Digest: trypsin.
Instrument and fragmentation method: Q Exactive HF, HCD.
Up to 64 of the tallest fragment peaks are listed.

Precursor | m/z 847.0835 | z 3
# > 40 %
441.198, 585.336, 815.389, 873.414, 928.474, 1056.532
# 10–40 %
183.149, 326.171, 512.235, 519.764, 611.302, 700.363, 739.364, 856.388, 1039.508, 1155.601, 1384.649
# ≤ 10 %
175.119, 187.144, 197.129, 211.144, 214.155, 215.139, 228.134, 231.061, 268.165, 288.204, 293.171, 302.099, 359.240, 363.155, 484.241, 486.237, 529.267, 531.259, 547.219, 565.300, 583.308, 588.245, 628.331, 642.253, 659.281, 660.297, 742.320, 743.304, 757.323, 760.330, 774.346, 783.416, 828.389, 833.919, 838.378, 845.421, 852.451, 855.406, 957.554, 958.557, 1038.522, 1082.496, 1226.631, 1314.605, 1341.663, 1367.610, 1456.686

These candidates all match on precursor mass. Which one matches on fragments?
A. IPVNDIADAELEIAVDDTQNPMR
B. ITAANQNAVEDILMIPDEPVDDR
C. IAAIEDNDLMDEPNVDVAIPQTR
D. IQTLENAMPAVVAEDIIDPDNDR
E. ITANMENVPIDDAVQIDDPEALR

Option E.

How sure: 99%
Fragment assignments: y(1) 175.12, int PI-28 183.15, a(2) 187.14, b(2)-18 197.13, int PI 211.14, b(2) 215.14, int VQ 228.13, int DD 231.06, b(3)-18 268.17, y(2) 288.20, y(5)^2 293.17, int DDA 302.10, int PID 326.17, y(3) 359.24, int PIDD 441.20, int PIDDA 512.24, y(9)-18^2 519.76, b(5) 531.26, y(5) 585.34, int PIDDAV 611.30, b(6) 660.30, y(6) 700.36, b(7)-17 757.32, b(7) 774.35, y(7) 815.39, y(15)^2 833.92, a(8) 845.42, b(8)-18 855.41, b(8)-17 856.39, b(8) 873.41, y(8) 928.47, y(9)-18 1038.52, y(9)-17 1039.51, y(9) 1056.53, y(10) 1155.60, y(11) 1226.63, y(12) 1341.66, b(13)-17 1367.61, b(13) 1384.65, y(13) 1456.69